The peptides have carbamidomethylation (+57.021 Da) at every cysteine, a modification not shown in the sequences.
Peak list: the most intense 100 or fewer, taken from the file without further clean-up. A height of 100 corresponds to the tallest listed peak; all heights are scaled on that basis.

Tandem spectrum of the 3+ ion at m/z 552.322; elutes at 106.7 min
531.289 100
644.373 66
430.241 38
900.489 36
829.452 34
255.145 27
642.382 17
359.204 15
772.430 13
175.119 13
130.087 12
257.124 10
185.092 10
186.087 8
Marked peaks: 175.119 -> y1 | 185.092 -> b2-H2O | 186.087 -> internal GQ | 255.145 -> y2-NH3 | 257.124 -> internal AGQ | 359.204 -> y3 | 430.241 -> y4 | 531.289 -> y5 | 642.382 -> b6 | 644.373 -> y6 | 772.430 -> y7 | 829.452 -> y8 | 900.489 -> y9
Top hit: TTLLNVLAGQLTASPR [0.99]
Mods: none
Formula: C72H127N21O23
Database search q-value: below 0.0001
Source protein: ABC transporter G family member 7 (KK1_008088, A0A151U7T0)
Location: 119-134
Measured neutral mass: 1653.944 Da
Order not shown by the fragments: T1-V6, S14-P15

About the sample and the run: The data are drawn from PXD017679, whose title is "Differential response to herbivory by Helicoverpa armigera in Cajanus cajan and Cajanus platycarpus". The origin of the sample is Cajanus cajan. Experimental condition: material: leaf. The enzyme used for digestion was trypsin. The instrument was Q Exactive HF.